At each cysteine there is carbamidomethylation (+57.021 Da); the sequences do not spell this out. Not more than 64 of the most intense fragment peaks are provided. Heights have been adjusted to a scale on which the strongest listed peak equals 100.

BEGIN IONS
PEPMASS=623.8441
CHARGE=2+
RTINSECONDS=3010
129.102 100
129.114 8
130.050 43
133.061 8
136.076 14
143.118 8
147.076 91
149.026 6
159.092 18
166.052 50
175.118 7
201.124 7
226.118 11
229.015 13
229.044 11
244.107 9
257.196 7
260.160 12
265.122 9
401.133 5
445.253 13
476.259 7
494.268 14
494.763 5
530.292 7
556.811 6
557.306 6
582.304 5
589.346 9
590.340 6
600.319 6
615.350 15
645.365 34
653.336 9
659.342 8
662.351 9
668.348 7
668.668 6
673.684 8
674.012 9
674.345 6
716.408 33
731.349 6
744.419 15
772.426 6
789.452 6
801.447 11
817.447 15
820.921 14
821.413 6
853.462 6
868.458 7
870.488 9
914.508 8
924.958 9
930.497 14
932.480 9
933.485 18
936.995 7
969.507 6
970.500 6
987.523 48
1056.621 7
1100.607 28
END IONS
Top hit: KKSADTLWGIQ
Confidence: secure
Modifications: none
Chemical formula: C56H91N15O17
Theoretical neutral mass: 1245.6717 Da
Precursor mass error: +1.5 ppm
Share of listed intensity explained: 33%
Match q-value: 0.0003
Source protein: L-lactate dehydrogenase A chain (LDHA, P00338)
Organism: Homo sapiens
Neutral mass: 1245.674 Da
Order not fixed by the main ion series: S3-D5, T6-L7
Annotation:
130.050,y1-NH3
147.076,y1
159.092,imm W
257.196,b2
260.160,y2
494.268,b9(2+)
530.292,b5
744.419,b7
930.497,b8
969.507,b9-H2O
970.500,b9-NH3
987.523,b9
1100.607,b10

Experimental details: Taxon: Homo sapiens. Recorded for this sample: material: frontal cortex; clinical group: Alzheimer's disease. The sample was digested using Lys-N. MS/MS on Orbitrap Eclipse, fragmentation by HCD.